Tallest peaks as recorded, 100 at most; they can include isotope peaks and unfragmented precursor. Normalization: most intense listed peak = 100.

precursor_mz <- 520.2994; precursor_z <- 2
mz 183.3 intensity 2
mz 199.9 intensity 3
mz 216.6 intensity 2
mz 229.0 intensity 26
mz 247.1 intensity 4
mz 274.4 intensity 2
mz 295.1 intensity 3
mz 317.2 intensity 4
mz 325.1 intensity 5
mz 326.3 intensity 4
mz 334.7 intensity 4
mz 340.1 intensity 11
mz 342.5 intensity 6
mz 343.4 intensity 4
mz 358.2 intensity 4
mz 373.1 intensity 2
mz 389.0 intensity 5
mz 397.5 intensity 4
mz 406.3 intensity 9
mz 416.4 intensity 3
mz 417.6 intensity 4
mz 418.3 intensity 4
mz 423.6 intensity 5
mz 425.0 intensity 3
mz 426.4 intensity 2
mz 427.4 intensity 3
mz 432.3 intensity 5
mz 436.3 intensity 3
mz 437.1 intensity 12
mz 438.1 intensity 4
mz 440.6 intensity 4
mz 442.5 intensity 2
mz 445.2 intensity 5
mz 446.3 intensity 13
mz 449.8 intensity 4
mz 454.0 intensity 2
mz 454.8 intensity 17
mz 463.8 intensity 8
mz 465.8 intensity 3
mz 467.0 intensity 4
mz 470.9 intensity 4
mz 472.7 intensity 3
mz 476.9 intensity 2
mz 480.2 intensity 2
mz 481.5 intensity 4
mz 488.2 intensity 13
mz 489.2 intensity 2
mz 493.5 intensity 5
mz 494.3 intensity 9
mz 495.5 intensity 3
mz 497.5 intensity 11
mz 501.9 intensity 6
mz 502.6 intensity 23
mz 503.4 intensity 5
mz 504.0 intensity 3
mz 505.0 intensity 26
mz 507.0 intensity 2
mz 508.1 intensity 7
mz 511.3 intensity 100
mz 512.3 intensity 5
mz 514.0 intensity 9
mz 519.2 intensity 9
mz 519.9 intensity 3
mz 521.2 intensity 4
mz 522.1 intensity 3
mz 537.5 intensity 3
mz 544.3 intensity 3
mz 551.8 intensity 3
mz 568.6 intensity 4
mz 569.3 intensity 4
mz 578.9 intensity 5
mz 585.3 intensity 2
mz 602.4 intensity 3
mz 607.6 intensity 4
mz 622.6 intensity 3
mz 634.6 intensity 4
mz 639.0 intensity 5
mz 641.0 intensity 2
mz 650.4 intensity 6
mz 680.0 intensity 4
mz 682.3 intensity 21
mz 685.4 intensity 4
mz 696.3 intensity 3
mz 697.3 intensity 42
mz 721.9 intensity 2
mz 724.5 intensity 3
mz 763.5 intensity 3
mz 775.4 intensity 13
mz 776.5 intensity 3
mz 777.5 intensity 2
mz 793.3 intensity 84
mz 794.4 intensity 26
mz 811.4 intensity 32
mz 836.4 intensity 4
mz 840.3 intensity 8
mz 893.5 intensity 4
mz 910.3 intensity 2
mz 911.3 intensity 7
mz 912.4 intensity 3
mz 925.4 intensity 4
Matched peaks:
585.3	y5
682.3	y6
840.3	y8
358.2	b4
569.3	b6
697.3	b7
811.4	b8
406.3	b8 2+
340.1	b4-H2O
437.1	b5-H2O
793.3	b8-H2O
229.0	y2 or a3
511.3	p-H2O 2+
Possible sequences: {"KAGTPNKNPL": 0.99}
Elemental formula: C45H78N14O14
Monoisotopic mass: 1038.5822 Da
Error: +2.0 ppm
Share of listed intensity explained: 44%
Protein match: Ribosomal RNA small subunit methyltransferase G (rsmG, A0A2T5IID8)
Organism: Trichococcus patagoniensis
Measured neutral mass: 1038.584 Da
Order not fixed by the main ion series: K1-A2, G3-T4, P9-L10

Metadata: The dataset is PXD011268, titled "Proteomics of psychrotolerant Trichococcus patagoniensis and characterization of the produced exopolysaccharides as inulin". Sample: Trichococcus patagoniensis. The sample: strain: DSM 18806T; material: cells; treatment: growth at 30 °C; extract: French press lysate, in-gel tryptic digest; fraction: gel slice c. The digest was prepared with trypsin. Acquired on LTQ Orbitrap with CID. Fragment masses are of low resolution, good to about 0.5 m/z.